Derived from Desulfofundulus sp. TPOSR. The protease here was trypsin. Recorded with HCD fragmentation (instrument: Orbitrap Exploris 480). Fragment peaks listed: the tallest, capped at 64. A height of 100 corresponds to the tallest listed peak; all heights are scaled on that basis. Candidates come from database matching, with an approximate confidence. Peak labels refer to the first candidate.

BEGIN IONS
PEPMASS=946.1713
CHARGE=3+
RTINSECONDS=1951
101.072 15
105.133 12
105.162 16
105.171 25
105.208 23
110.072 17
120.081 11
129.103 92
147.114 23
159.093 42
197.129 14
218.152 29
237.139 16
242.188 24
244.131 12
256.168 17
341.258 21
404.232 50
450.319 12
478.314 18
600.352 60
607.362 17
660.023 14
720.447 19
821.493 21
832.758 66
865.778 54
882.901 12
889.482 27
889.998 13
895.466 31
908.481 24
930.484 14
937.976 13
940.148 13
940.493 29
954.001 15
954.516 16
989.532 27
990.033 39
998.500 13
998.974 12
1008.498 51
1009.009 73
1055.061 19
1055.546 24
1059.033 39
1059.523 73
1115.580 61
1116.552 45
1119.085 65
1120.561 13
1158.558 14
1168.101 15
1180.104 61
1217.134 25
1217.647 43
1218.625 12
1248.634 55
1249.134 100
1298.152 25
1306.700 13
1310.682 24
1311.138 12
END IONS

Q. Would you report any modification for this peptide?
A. Modifications to report: none.

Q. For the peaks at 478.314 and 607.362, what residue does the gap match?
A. Spacing 129.048 -> glutamate (E), residue mass 129.043.

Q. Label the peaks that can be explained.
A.
- y1, 147.11
- y2, 218.15
- y3, 404.23
- y5, 600.35
- y8, 930.48
- y9, 1059.52
- y15++, 895.47
- y17++, 1008.50
- y18++, 1059.03
- y19++, 1115.58
- y20++, 1180.10
- y21++, 1248.63
- y21+++, 832.76
- y22++, 1298.15
- y22+++, 865.78
- y23+++, 908.48
- b2, 242.19
- b3, 341.26
- b4, 478.31
- b5, 607.36
- b6, 720.45
- b7, 821.49
- b15++, 889.48
- b16++, 954.00
- b17++, 989.53
- b18++, 1055.06
- b19++, 1119.09
- b21++, 1217.13
- y1-H2O, 129.10
- a4, 450.32
- precursor-NH3+++, 940.49
- int. PV, 197.13
- int. VH, 237.14
- imm. Q, 101.07
- imm. H, 110.07
- imm. F, 120.08
- imm. W, 159.09
- b17++ 13C, 990.03
- y17++ 13C, 1009.01
- y21++ 13C, 1249.13

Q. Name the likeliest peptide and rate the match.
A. IKVHELTPEERQAFVEAMQPVWAK [99%]